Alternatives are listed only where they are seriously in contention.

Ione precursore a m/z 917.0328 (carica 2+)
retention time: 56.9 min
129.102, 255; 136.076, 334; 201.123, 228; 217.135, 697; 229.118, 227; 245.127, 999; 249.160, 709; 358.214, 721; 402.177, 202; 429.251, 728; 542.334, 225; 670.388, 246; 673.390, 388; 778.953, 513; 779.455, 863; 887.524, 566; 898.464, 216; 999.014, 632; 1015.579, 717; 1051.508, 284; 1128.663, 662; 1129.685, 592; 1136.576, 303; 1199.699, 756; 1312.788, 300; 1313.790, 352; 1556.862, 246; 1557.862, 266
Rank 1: YIPFLALQTLVENAIK (90%)
Mods: none | Calculated monoisotopic mass: 1832.0448 Da | Error: +3.4 ppm | Backbone bonds with an ion: 7 of 15 | Protein match: Signal transduction histidine kinase, LytS (Celly_1439, F0RID5) | Location: 415-430 | Species: Cellulophaga lytica | Measured neutral mass: 1832.051 Da
Identified fragments:
- 129.10: y1-H2O
- 136.08: Imm-Y
- 249.16: a2
- 358.21: internal-IPF
- 429.25: internal-PFLA
- 542.33: internal-PFLAL
- 670.39: internal-PFLALQ
- 673.39: y6
- 778.95: y14 2+
- 779.46: y14 2+ 13C
- 887.52: y8
- 1015.58: y9
- 1128.66: y10
- 1199.70: y11
- 1312.79: y12
- 1313.79: y12 13C

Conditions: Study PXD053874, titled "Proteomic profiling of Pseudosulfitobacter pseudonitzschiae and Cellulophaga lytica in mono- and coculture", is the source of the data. The study covers Cellulophaga lytica and Pseudosulfitobacter pseudonitzschiae. Cells harvested from RMAR agar plates, lysed in SDS/DTT buffer by sonication, digested using protein aggregation capture on microparticles; nano-LC (nLC1000) Orbitrap Exploris 480 data-dependent MS/MS, label-free quantification with MaxQuant. Sample conditions: material: cells from agar colonies; medium: RMAR agar (1.2% agar). The digest was prepared with trypsin. The instrument in this experiment was Orbitrap Exploris 480; ions were fragmented by HCD.